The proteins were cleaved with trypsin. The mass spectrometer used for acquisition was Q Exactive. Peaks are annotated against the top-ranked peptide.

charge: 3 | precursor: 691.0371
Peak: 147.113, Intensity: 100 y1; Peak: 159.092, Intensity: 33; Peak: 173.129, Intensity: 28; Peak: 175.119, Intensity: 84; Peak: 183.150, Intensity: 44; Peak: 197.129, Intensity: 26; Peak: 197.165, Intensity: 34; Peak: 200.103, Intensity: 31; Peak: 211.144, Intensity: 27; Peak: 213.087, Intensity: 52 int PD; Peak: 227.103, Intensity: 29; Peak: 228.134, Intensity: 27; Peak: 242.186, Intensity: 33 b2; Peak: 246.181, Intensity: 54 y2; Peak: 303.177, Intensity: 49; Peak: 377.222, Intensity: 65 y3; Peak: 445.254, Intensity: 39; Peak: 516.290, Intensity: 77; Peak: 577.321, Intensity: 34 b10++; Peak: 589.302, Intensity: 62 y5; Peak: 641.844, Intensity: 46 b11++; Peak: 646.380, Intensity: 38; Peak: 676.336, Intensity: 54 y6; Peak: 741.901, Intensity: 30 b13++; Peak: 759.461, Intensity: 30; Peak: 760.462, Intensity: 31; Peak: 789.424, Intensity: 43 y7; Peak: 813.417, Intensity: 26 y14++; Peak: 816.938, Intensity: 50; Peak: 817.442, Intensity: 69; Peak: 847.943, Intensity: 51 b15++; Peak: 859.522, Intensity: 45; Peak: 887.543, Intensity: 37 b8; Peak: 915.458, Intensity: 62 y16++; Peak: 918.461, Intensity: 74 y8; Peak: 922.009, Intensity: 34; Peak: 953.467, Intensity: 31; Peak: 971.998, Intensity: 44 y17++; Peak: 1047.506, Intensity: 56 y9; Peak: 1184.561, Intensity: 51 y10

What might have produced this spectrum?
KLGFSILQHEELSPDMVK, probability 0.99

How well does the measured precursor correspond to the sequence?
+3.6 ppm, based on a calculated m/z of 691.0346.

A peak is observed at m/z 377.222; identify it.
The ion y3 accounts for m/z 377.222: the last 3 residues (MVK), charge 1+.